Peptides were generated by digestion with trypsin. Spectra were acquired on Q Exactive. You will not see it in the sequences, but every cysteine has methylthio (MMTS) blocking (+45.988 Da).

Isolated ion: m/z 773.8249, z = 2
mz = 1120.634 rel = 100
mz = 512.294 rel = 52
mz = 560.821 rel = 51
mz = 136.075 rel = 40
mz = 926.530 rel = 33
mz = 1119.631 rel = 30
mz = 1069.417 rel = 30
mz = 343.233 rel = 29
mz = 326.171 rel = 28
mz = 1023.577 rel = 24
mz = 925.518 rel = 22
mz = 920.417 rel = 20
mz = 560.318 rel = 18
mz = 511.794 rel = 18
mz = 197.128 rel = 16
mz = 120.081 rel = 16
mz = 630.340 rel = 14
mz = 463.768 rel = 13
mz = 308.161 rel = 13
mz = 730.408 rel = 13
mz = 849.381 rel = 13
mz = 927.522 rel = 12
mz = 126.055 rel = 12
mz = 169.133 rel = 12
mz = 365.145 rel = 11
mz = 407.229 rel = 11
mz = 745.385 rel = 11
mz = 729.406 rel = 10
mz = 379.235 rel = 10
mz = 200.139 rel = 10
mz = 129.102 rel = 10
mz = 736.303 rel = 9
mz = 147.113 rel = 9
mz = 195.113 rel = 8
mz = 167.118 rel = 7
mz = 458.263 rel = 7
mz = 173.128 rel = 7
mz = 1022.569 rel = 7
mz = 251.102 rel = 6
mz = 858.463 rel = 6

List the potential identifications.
{"YSNLCALCEDPVK": 0.99}

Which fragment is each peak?
y1-H2O 129.102, imm(Y) 136.075, y1 147.113, b2 251.102, y3 343.233, b3 365.145, y4 458.263, y6 736.303, y7 849.381, y8 920.417, y9 1069.417

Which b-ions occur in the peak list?
b2 and b3.

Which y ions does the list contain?
y1, y3, y4, y6, y7, y8 and y9.

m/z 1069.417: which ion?
The identity of the m/z 1069.417 peak is y9: the last 9 residues (CALCEDPVK), charge 1+.

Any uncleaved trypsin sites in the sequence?
No missed cleavages.